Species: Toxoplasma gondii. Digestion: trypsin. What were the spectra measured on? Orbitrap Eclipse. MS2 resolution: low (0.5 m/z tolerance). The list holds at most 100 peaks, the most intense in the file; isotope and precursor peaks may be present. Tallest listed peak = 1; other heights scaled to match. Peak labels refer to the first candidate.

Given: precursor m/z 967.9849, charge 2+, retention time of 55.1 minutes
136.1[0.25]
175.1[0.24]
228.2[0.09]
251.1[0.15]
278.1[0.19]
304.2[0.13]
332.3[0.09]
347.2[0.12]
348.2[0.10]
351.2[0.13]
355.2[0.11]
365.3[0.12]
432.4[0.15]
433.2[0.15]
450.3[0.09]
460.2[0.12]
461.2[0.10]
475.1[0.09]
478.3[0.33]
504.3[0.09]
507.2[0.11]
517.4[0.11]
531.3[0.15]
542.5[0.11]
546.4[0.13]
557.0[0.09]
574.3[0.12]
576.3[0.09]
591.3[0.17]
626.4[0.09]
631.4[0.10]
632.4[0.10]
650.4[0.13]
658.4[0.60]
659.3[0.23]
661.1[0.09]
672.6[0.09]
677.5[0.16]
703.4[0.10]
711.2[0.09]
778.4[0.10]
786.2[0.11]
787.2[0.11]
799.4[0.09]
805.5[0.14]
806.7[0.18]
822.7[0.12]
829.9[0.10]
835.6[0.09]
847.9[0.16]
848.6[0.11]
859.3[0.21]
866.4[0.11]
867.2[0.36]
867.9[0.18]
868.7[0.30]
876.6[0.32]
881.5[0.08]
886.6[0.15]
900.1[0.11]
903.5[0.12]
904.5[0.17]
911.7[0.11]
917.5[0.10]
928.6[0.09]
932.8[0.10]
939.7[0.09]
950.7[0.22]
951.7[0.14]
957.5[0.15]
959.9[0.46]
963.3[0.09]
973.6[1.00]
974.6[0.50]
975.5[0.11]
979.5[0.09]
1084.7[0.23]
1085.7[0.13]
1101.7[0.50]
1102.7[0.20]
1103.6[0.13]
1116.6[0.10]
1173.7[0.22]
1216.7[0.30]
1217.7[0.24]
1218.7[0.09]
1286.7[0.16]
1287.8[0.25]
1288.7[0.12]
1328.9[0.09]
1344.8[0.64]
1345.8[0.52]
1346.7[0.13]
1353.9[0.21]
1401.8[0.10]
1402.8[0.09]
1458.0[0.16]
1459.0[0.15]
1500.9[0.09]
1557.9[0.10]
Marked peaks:
* 175.1 = y1
* 304.2 = y2
* 432.4 = y3
* 658.4 = y5
* 805.5 = y6
* 876.6 = y7
* 973.6 = y8
* 1101.7 = y9
* 1216.7 = y10
* 1287.8 = y11
* 1344.8 = y12
* 1458.0 = y13
* 911.7 = y16 2+
* 478.3 = b4
* 591.3 = b5
* 1084.7 = y9-NH3
* 574.3 = b5-NH3
* 631.4 = b6-NH3
* 450.3 = a4
* 959.9 = prec-NH3 2+
* 136.1 = immonium Y
* 659.3 = y5 isotope
* 974.6 = y8 isotope
* 1085.7 = y9-NH3 isotope
* 1102.7 = y9 isotope
* 1217.7 = y10 isotope
* 1288.7 = y11 isotope
* 1345.8 = y12 isotope
* 1459.0 = y13 isotope
First choice: LSYNLGADQPAFPEKER, 0.99
Theoretical neutral mass: 1933.9534 Da | Precursor error: +1.0 ppm | Backbone bonds with an ion: 13 of 16 | Measured neutral mass: 1933.955 Da | Order not shown by the fragments: S2-N4, P13-E14